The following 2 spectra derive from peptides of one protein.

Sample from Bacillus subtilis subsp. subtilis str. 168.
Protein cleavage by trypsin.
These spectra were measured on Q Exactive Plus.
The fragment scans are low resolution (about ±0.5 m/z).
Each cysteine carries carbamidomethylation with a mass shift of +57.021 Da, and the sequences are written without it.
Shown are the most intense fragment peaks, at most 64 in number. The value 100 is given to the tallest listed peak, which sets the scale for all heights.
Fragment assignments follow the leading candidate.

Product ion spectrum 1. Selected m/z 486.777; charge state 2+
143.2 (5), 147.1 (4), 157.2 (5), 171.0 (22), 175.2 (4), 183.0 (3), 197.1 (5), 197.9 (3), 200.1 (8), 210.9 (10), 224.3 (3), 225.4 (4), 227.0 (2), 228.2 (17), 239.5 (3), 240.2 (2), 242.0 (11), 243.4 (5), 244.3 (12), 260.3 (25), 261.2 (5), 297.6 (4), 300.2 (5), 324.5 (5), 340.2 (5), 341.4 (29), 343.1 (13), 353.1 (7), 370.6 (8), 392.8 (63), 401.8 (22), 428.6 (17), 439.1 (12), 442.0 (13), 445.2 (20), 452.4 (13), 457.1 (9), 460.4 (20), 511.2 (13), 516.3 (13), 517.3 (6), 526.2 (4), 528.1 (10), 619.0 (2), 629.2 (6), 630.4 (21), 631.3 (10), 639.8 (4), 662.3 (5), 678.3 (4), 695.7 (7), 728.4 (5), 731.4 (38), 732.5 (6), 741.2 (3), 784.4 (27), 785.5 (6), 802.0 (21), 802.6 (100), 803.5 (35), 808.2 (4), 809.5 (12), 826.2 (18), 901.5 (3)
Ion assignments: a2 = 143.2, y1 = 147.1, b2 = 171.0, b3 = 242.0, y2 = 260.3, b4 = 343.1, y8-H2O++ = 392.8, y8++ = 401.8, b5-H2O = 439.1, y4 = 445.2, b5 = 457.1, b6-NH3 = 511.2, y5 = 516.3, y5 iso1 = 517.3, b6 = 528.1, y6 = 630.4, y6 iso1 = 631.3, y7 = 731.4, y7 iso1 = 732.5, y8-H2O = 784.4, y8-H2O iso1 = 785.5, y8 = 802.6, y8 iso1 = 803.5, b9 = 826.2, y9 = 901.5
Leading candidate: AVATNAGQIK (confidence 99%)

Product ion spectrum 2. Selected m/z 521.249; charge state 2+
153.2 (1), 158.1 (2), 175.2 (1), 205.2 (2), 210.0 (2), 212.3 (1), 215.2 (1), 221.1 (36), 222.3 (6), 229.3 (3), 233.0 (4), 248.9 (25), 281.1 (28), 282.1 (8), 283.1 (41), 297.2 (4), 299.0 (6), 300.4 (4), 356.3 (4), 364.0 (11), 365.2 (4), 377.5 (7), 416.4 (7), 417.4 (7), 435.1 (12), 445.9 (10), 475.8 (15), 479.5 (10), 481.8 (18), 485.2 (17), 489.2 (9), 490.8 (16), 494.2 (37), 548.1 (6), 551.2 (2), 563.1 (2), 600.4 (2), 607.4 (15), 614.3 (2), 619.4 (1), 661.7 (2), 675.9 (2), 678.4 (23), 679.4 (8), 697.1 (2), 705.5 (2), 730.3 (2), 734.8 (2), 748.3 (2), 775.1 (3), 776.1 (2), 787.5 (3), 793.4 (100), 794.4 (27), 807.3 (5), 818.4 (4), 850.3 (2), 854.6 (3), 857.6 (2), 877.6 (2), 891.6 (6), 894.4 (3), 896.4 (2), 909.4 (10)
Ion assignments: a2 = 221.1, b2 = 248.9, b3 = 364.0, b4 = 435.1, y4 = 494.2, b5 = 548.1, y5 = 607.4, y6 = 678.4, y6 iso1 = 679.4, y7 = 793.4, y7 iso1 = 794.4
Leading candidate: TFDAIEM[Oxidation]AK (confidence 99%)

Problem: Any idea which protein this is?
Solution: Enolase (eno, P37869).

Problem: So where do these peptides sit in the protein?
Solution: TFDAIEMAK (349-357), AVATNAGQIK (381-390).

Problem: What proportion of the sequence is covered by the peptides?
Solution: Together they cover 19 out of 430 residues (4%).